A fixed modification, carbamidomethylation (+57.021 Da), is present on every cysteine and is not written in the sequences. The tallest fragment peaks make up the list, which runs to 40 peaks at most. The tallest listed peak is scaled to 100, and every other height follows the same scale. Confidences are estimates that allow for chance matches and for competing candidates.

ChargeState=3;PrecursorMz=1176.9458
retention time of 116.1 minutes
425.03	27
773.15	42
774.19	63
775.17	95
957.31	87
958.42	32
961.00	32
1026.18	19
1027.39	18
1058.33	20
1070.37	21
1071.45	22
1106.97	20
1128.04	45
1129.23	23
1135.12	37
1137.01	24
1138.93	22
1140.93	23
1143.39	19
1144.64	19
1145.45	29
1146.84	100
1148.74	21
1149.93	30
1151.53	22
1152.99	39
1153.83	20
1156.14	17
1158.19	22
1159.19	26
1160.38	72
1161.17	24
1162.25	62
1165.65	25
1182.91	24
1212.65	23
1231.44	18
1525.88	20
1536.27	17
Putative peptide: no reliable match
Observed mass: 3527.816 Da

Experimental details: Digestion: trypsin. Precursors were fragmented using CID. Expect fragment mass errors of up to 0.5 m/z.